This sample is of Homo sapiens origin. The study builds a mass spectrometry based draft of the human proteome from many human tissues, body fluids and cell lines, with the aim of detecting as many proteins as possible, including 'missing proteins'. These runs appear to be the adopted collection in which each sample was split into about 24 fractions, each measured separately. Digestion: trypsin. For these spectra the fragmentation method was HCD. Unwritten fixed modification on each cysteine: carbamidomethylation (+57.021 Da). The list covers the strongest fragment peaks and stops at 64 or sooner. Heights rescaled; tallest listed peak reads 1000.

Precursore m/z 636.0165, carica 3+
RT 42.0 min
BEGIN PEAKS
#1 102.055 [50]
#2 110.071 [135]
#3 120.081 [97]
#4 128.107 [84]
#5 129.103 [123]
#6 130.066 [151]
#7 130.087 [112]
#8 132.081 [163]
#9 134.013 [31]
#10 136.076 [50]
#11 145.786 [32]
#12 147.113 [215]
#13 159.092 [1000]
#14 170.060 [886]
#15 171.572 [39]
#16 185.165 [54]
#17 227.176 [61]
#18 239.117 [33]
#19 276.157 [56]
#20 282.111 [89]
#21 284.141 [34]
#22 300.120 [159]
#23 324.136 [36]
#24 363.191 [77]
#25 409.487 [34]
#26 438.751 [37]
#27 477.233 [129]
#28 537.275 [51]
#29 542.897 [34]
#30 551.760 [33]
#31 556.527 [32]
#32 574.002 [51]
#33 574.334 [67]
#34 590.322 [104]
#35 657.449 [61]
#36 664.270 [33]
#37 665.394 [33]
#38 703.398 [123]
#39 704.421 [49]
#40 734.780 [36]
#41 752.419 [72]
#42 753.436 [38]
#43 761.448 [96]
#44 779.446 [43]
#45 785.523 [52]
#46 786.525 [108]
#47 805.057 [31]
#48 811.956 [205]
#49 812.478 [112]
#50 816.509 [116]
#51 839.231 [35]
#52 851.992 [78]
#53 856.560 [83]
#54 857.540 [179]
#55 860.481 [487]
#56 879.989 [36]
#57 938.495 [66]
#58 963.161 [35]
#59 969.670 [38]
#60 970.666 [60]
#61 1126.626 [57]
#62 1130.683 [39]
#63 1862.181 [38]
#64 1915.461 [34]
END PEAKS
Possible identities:
#1 WPTAVRANGHLLLNSEK, probability 99%
Chemical formula: C85H136N26O24
Calculated mass: 1905.0221 Da
Share of listed intensity explained: 46%
Protein match: Leucine--tRNA ligase, cytoplasmic (LARS1, Q9P2J5)
Location: 700-716
Protein's organism: Homo sapiens
Measured neutral mass: 1905.028 Da
Identified fragments: 159.09 imm W, 860.48 y_16^2+, 147.11 y_1, 811.96 y_15^2+, 130.07 y_2-NH3^2+, 110.07 imm H, 477.23 y_4, 129.10 y_1-H2O, 703.40 y_6, 130.09 y_1-NH3, 590.32 y_5, 363.19 y_3, 752.42 y_14-H2O^2+, 227.18 int. LL, 276.16 y_2, 102.06 imm E, 284.14 b_2, 239.12 y_4^2+